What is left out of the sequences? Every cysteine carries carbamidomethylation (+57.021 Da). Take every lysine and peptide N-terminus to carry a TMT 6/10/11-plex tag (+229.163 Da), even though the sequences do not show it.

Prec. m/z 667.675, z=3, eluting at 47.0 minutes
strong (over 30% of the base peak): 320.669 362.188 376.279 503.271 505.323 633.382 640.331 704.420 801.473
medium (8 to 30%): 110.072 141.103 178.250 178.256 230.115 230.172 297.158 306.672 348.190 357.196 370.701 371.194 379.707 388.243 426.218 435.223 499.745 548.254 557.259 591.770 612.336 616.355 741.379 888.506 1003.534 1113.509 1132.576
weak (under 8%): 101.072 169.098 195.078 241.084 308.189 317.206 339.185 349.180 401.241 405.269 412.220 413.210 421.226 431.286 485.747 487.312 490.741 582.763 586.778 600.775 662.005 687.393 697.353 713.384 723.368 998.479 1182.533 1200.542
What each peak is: b3 = 503.27 | y5 = 801.47 | y3 = 633.38 | y4 = 704.42 | y1 = 376.28 | b5-H2O++ = 362.19 | y2 = 505.32 | b4 = 640.33 | b4++ = 320.67 | intact tag = 230.17 | imm(H) = 110.07 | y6 = 888.51 | b8++ = 557.26 | b5++ = 371.19 | b6-H2O++ = 426.22 | y3-NH3 = 616.36 | b5 = 741.38 | b6++ = 435.22 | y7 = 1003.53 | b9-H2O++ = 591.77 | internal-TQ = 230.12 | b8 = 1113.51 | b7++ = 499.75 | y8 = 1132.58 | internal-PAQ = 297.16 | a4 = 612.34 | internal-PA-CO = 141.10 | b2 = 388.24 | b8-H2O++ = 548.25 | b5-H2O = 723.37 | b9++ = 600.78 | b7-H2O++ = 490.74 | y5++ = 401.24 | a5 = 713.38 | precursor-NH3+++ = 662.01 | b9 = 1200.54 | imm(Q) = 101.07 | y2-H2O = 487.31 | b1 = 317.21 | internal-PA = 169.10 | y3-H2O++ = 308.19 | y4-NH3 = 687.39 | b9-H2O = 1182.53 | b7 = 998.48
Likeliest peptide: SADHTQEDSPAQEK
Confidence: firm
Mods: only the fixed ones; Intensity explained: 84%; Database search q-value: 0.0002; Stretches of unproven order: none

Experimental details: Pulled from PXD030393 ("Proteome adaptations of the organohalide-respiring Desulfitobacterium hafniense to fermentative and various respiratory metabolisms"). Species of origin: Desulfitobacterium hafniense DCB-2. Experimental condition: strain: DCB-2; material: cells; extract: OFF-Gel peptide fraction; fraction: 01. The proteins underwent trypsin digestion. Setup: Orbitrap Fusion Lumos, HCD.